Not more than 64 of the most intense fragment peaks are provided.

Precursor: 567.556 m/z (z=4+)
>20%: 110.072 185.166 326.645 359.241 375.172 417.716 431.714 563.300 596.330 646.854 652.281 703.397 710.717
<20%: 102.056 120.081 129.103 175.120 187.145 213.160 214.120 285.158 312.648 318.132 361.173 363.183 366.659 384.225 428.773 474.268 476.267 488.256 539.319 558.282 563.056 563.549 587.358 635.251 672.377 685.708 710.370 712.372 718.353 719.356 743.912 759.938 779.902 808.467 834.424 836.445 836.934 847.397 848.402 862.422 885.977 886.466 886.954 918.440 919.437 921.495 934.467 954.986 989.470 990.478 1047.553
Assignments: 175.12 is y1; 359.24 is y3; 474.27 is y4; 587.36 is y5; 428.77 is y7^2; 596.33 is y10^2; 646.85 is y11^2; 703.40 is y12^2; 759.94 is y13^2; 808.47 is y14^2; 672.38 is y17^3; 710.72 is y18^3; 652.28 is b5; 326.65 is b5^2; 375.17 is b6^2; 862.42 is b7; 431.71 is b7^2; 488.26 is b8^2; 954.99 is b16^2; 921.50 is y16-NH3^2; 635.25 is b5-NH3; 318.13 is b5-NH3^2; 366.66 is b6-NH3^2; 558.28 is b10-H2O^2; 834.42 is a7; 563.06 is precursor-H2O^4; 563.30 is precursor-NH3^4; 102.06 is imm(E); 110.07 is imm(H); 563.55 is precursor-NH3^4 iso1
What it could be:
1) HDRENPLLTGYDRILDIAR 99%
PTMs: none; Formula: C98H159N31O31; Share of listed intensity explained: 65%; Bonds covered: 12 of 18; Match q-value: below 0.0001; Neutral mass: 2266.195 Da; Order not shown by the fragments: R3-N5, G10-D12, R13-I14, I17-A18
Likely interfering peptide: FRDLGEEAAFSLMGR, charge 3, m/z 566.95; its peaks: 363.18 is y3; 476.27 is y4; 710.37 is y6; 718.35 is b6; 847.40 is b7; 918.44 is b8; 989.47 is b9

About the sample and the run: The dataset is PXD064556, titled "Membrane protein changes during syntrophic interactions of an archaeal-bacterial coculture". The study covers Nitratidesulfovibrio vulgaris str. Hildenborough and Methanococcus maripaludis S2. Conditions of this sample: material: whole cells; medium: CCMA medium, anaerobic, 37 °C; time: stationary phase. Proteolysis was carried out with trypsin. The peptide ions were fragmented by HCD; the mass spectrometer was Orbitrap Exploris 480.